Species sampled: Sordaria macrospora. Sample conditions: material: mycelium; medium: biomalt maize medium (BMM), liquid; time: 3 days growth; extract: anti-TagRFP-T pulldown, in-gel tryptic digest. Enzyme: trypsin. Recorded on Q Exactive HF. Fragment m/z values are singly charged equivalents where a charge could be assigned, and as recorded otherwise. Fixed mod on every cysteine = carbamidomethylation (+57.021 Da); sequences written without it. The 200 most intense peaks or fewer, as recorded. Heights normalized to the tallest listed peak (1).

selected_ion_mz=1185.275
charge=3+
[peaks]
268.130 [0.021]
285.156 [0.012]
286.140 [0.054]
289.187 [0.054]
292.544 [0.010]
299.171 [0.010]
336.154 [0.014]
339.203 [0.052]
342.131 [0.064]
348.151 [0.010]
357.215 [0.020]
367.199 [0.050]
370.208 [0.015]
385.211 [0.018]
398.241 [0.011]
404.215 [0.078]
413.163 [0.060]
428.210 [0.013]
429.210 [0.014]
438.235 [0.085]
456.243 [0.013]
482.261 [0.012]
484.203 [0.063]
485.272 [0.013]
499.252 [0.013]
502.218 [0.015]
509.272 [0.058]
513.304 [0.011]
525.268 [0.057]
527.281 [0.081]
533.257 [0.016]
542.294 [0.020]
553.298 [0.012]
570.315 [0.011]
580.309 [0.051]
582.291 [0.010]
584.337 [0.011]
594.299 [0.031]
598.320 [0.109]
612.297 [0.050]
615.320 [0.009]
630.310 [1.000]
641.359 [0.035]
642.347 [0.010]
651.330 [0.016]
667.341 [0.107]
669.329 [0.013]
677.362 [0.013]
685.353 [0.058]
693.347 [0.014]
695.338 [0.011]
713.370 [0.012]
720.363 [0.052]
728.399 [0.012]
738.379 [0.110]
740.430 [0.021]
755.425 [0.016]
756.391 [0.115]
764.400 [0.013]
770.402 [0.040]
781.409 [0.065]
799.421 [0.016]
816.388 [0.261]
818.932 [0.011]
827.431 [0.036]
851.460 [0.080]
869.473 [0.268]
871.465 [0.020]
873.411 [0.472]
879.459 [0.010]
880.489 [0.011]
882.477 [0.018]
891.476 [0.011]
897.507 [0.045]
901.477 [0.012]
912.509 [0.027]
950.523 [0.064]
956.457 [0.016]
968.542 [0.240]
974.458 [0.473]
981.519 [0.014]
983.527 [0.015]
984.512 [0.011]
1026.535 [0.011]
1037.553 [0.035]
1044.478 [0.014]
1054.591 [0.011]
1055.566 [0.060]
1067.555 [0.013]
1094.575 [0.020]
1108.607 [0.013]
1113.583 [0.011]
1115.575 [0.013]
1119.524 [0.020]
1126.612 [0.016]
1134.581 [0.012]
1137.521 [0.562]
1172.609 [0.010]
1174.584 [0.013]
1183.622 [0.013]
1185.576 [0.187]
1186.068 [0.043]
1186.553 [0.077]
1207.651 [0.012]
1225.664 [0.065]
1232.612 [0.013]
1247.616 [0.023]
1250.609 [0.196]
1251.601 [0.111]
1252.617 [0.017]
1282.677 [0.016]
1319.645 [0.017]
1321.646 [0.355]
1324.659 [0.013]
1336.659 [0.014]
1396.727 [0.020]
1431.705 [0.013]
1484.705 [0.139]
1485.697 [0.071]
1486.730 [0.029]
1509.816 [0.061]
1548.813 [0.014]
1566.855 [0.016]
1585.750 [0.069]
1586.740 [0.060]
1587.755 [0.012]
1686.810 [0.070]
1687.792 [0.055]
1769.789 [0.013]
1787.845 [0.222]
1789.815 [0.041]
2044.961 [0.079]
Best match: EVGVAAASALVSGLGNLGSITTTYALYTGWPEDAAK (firm, 99%)
Modified residues: none; Chemical formula: C159H249N39O53; Calculated mass: 3552.7988 Da; Intensity explained: 79%; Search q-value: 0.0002; Protein's organism: Sordaria macrospora; Observed mass: 3552.803 Da; Residues whose order the peaks leave open: E1-G3, G13-L14, G15-N16, S19-I20, A34-K36
Interpreted peaks: 289.187 (y3); 404.215 (y4); 533.257 (y5); 630.310 (y6); 816.388 (y7); 873.411 (y8); 974.458 (y9); 1137.521 (y10); 1250.609 (y11); 1321.646 (y12); 1484.705 (y13); 1585.750 (y14); 1686.810 (y15); 1787.845 (y16); 2044.961 (y19); 286.140 (b3); 385.211 (b4); 456.243 (b5); 527.281 (b6); 598.320 (b7); 685.353 (b8); 756.391 (b9); 869.473 (b10); 968.542 (b11); 1055.566 (b12); 1225.664 (b14); 1396.727 (b16); 1509.816 (b17); 1566.855 (b18); 612.297 (y6-H2O); 428.210 (y8-H2O^2); 956.457 (y9-H2O); 1119.524 (y10-H2O); 1232.612 (y11-H2O); 268.130 (b3-H2O); 367.199 (b4-H2O); 438.235 (b5-H2O); 509.272 (b6-H2O); 580.309 (b7-H2O); 667.341 (b8-H2O); 738.379 (b9-H2O); 851.460 (b10-H2O); 950.523 (b11-H2O); 1037.553 (b12-H2O); 1094.575 (b13-H2O); 1207.651 (b14-H2O); 357.215 (a4); 285.156 (int(LGN)); 299.171 (int(GVAA)); 336.154 (int(TYA)); 342.131 (int(PED)); 398.241 (int(LGNL)); 413.163 (int(PEDA)); 484.203 (int(PEDAA)); 1485.697 (y13+i); 1586.740 (y14+i); 1587.755 (y14+2i)